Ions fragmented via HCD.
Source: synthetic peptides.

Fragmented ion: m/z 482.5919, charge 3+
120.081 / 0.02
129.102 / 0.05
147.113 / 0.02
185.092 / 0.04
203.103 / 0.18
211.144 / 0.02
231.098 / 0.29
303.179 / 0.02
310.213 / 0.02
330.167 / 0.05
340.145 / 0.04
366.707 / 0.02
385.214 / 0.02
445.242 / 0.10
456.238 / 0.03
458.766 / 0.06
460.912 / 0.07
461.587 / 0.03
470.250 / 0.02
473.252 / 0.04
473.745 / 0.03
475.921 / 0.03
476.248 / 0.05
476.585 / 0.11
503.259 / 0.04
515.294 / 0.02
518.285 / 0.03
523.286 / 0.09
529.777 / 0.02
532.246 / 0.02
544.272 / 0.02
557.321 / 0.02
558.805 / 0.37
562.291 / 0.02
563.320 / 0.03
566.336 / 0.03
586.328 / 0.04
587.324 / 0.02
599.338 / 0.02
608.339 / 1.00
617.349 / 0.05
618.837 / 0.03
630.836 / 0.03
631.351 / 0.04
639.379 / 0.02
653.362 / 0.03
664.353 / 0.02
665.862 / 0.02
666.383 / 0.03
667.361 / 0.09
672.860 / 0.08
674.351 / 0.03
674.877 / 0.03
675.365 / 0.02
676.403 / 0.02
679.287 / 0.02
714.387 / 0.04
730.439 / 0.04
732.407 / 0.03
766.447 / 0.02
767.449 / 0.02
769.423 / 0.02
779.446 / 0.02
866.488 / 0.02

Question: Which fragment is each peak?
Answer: 303.179 [y3], 503.259 [y5], 631.351 [y6], 732.407 [y7], 366.707 [y7^2], 458.766 [y9^2], 523.286 [y10^2], 558.805 [y11^2], 608.339 [y12^2], 672.860 [y13^2], 231.098 [b2], 330.167 [b3], 714.387 [y7-H2O], 599.338 [y12-H2O^2], 664.353 [y13-NH3^2], 203.103 [a2], 476.585 [prec-H2O^3]

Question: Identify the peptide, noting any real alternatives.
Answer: TEVAEALTKAEAGR
Certainty: 99%

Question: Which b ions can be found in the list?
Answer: b2 and b3.

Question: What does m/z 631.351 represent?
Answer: m/z 631.351 = y6; the last 6 residues (KAEAGR), charge 1+.

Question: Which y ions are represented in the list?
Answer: y3, y5, y6, y7, y9, y10, y11, y12 and y13.